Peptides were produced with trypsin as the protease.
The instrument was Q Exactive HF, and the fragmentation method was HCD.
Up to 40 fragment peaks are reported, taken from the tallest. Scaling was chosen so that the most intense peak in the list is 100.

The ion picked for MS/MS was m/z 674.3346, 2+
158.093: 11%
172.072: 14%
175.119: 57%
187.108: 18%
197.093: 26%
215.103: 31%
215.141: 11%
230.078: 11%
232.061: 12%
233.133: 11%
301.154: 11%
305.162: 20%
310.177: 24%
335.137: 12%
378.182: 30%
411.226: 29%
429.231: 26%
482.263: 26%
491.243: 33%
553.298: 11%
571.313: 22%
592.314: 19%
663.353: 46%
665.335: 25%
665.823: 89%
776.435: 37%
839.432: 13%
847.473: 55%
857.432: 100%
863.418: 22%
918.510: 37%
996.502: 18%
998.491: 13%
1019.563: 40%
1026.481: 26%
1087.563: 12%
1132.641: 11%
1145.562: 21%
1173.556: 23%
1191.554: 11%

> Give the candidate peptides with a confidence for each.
{"NGYRPQFYFR": 0.99}

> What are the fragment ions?
y1 175.119; y6 857.432; b2 172.072; b3 335.137; b4 491.243; b7 863.418; b8 1026.481; b9 1173.556; y1-NH3 158.093; y2-NH3 305.162; y7-NH3 996.502; a8 998.491; a9 1145.562; parent-H2O++ 665.335; parent-NH3++ 665.823

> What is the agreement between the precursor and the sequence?
Error in ppm: +2.0 (calculated m/z 674.3333).

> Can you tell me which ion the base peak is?
The identity of the m/z 857.432 peak is y6: the last 6 residues (PQFYFR), charge 1+.

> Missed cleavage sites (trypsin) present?
The peptide contains none.